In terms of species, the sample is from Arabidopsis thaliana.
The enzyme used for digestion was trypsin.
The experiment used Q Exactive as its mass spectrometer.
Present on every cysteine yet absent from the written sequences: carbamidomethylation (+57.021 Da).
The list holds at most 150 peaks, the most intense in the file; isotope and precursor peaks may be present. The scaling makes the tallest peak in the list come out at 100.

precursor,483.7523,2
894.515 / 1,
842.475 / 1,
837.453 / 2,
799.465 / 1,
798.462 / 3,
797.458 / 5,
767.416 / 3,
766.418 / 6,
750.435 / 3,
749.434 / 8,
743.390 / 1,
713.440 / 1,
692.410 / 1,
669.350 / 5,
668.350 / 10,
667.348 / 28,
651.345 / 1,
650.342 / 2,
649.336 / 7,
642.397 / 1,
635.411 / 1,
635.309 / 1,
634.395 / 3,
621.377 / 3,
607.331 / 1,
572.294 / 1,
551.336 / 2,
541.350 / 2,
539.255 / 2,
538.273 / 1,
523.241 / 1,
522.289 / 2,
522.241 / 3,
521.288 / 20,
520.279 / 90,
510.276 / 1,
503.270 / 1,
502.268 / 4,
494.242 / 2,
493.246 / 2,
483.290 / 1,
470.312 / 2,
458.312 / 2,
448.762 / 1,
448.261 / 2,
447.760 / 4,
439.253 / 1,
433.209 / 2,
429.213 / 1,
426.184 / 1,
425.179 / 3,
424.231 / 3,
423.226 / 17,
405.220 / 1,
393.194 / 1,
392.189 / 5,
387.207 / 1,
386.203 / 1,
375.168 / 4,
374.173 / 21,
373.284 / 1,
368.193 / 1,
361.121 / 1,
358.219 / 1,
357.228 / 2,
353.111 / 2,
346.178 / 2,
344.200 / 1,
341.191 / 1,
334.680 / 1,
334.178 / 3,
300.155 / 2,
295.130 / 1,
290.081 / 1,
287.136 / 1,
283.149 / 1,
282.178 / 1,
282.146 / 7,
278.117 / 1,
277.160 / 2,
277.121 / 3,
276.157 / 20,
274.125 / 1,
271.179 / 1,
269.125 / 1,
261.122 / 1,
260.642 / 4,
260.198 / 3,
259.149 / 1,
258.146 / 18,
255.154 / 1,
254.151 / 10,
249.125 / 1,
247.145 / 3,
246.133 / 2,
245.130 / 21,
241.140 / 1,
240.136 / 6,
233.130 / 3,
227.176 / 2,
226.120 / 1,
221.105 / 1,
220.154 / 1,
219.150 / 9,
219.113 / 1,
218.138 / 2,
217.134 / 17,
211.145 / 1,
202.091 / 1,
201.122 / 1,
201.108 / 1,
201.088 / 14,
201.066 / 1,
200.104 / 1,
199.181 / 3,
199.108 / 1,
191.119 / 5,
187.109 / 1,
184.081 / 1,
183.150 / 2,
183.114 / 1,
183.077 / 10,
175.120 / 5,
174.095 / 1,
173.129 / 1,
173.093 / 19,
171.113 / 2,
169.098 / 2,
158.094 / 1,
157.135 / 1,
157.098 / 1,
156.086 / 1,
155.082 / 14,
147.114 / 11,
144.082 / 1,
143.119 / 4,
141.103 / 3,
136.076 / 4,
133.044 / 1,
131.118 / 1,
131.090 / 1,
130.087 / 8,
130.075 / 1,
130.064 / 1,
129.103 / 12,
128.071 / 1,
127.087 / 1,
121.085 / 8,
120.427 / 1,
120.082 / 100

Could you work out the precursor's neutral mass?
965.490 Da = 2 × (m/z − 1.00728).

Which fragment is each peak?
147.114: y1+; 276.157: y2+; 423.226: y3+; 520.279: y4+; 260.642: y4++; 667.348: y5+; 334.178: y5++; 766.418: y6+; 837.453: y7+; 201.088: b2+; 300.155: b3+; 129.103: y1-H2O+; 130.087: y1-NH3+; 258.146: y2-H2O+; 405.220: y3-H2O+; 502.268: y4-H2O+; 649.336: y5-H2O+; 183.077: b2-H2O+; 282.146: b3-H2O+; 429.213: b4-H2O+; 173.093: a2+; 143.119: internal-AV-CO; 171.113: internal-AV; 217.134: internal-FP-CO; 219.150: internal-VF-CO; 245.130: internal-FP; 247.145: internal-VF; 249.125: internal-FE-CO; 277.121: internal-FE; 344.200: internal-VFP; 374.173: internal-PFE; 120.082: immonium F; 121.085: immonium F iso1; 131.090: y1-NH3+ iso1; 174.095: a2+ iso1; 184.081: b2-H2O+ iso1; 202.091: b2+ iso1; 218.138: internal-FP-CO iso1; 220.154: internal-VF-CO iso1; 246.133: internal-FP iso1; 259.149: y2-H2O+ iso1; 277.160: y2+ iso1; 283.149: b3-H2O+ iso1; 334.680: y5++ iso1; 424.231: y3+ iso1; 503.270: y4-H2O+ iso1; 650.342: y5-H2O+ iso1; 651.345: y5-H2O+ iso2; 668.350: y5+ iso1; 669.350: y5+ iso2; 767.416: y6+ iso1

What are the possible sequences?
1) EAVFPFEK [0.99]

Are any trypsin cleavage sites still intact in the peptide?
None present.

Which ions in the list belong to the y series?
y1, y2, y3, y4, y5, y6 and y7.

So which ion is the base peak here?
It is immonium F at m/z 120.082: the immonium ion of phenylalanine.

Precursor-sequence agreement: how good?
Since the calculated m/z is 483.7502, the error works out to +4.4 ppm.